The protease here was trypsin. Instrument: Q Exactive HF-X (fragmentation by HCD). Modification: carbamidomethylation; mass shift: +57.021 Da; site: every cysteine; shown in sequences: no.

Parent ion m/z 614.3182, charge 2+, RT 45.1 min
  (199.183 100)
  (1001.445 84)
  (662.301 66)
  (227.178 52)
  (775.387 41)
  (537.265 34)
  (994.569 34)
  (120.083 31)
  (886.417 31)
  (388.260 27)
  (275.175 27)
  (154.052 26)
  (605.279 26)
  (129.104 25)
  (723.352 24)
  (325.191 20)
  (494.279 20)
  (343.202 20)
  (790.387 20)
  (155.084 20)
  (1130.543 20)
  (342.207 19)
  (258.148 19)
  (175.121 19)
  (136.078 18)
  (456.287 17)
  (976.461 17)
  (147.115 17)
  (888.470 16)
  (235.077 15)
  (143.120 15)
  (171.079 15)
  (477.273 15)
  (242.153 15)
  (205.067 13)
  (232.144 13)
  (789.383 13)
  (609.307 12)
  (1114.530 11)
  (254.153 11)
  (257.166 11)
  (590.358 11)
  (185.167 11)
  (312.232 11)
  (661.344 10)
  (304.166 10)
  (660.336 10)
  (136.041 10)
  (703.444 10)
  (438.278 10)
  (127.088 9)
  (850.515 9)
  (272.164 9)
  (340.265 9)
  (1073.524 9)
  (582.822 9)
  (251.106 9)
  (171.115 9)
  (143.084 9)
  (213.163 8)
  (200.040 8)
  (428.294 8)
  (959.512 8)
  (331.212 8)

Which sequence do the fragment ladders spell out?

With m/z 614.3182 and charge 2+, the precursor has a neutral mass of 1226.622 Da.

Reading from the C-terminal end, the y series starts at water plus a proton (19.018):
y1 175.121: +156.103 = R
y2 232.144: +57.023 = G
y3 331.212: +99.068 = V
y4 494.279: +163.067 = Y
y5 609.307: +115.028 = D
y6 723.352: +114.045 = N
y7 886.417: +163.065 = Y
y8 1001.445: +115.028 = D
y9 1114.530: +113.085 = L/I
Subtracting the last y ion from MH+: 113.10 = L/I

Take a proton (1.007) as the start and read the b series from the N-terminus:
b2 227.178: +226.171 = perhaps L/I + L/I
b3 342.207: +115.029 = D

Result: LLDYNDYVGR, 1226.593 Da (calculated). Note that the steps do not separate L from I.

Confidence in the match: 0.90
Fragment annotation:
- imm. Y, 136.078
- y1, 175.121
- a2, 199.183
- b2, 227.178
- y2, 232.144
- y3, 331.212
- b3, 342.207
- y4, 494.279
- y5, 609.307
- y6, 723.352
- y7, 886.417
- y8, 1001.445
- y9, 1114.530